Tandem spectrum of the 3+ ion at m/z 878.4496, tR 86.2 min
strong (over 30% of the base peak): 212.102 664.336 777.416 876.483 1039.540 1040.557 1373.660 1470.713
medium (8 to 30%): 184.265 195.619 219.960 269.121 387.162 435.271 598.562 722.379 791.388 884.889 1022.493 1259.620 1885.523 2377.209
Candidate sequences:
1. FVQTFVLAEQPNGYYVLNDIFR	good, 90%
Chemical formula: C125H181N29O34; Monoisotopic mass: 2632.3326 Da; Matched intensity: 66%; Protein: NTF2 domain-containing protein (ASPBRDRAFT_130826, A0A1L9UCL0); Species: Aspergillus brasiliensis; Precursor neutral mass: 2632.327 Da; Residues whose order the peaks leave open: F1-V6, L7-Q10, G13-Y14, N18-D19, I20-R22
Labelled peaks: 212.102 -> int. PN, 269.121 -> int. PNG, 435.271 -> y3, 664.336 -> y5, 722.379 -> b6, 777.416 -> y6, 791.388 -> y13-NH3^2+, 876.483 -> y7, 1039.540 -> y8, 1259.620 -> y10, 1373.660 -> y11, 1470.713 -> y12

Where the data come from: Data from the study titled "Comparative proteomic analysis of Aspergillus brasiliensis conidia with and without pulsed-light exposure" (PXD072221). Source organism: Aspergillus brasiliensis CBS 101740. Sample conditions: strain: CBS 101740; material: conidia; treatment: untreated control; dose: 0 J/cm2. Enzymatic digestion was performed using trypsin. The instrument used was Q Exactive HF.